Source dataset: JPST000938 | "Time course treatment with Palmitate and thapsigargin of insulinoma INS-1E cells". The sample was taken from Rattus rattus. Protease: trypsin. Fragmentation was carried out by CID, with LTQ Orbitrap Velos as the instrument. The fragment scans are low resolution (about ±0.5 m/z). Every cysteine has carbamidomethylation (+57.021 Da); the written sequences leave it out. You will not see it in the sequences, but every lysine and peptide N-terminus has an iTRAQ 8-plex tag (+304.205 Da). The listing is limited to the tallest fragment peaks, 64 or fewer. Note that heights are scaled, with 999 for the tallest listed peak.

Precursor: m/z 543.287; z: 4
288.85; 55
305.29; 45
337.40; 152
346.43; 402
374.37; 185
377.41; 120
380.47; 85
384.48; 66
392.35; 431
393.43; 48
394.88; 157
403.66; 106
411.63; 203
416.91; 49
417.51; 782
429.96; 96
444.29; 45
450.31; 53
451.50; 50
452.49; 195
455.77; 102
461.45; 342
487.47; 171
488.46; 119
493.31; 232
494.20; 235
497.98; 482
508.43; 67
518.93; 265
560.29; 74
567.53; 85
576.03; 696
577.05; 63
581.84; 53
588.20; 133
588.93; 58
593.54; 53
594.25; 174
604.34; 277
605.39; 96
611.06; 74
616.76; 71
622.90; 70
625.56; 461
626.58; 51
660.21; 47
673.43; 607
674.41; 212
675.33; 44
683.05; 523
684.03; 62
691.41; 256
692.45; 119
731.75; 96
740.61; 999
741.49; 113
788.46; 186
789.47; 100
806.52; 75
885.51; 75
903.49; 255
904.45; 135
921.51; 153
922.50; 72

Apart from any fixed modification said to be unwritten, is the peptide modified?
No, none to report.

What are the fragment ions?
- 493.31: y4
- 594.25: y5 +T
- 691.41: y6 +P
- 346.43: y6²⁺
- 806.52: y7 +D
- 403.66: y7²⁺
- 392.35: b1 +S
- 518.93: b4²⁺ +PKD
- 576.03: b5²⁺ +N
- 683.05: b7²⁺ +VD
- 740.61: b8²⁺ +D
- 305.29: y2-NH3
- 461.45: y8²⁺ or a2
- 625.56: y11²⁺ or b6²⁺
- 921.51: y8 or b3
- 393.43: b1 13C
- 692.45: y6 13C

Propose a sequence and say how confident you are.
SPKDNVDDPTGNFR
Conf.: 99%

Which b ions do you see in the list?
b1, b4, b5, b7 and b8.

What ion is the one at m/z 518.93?
mz=518.93; ion=b4²⁺; description=the first 4 residues (SPKD), charge 2+

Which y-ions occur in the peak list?
y4, y5, y6 and y7.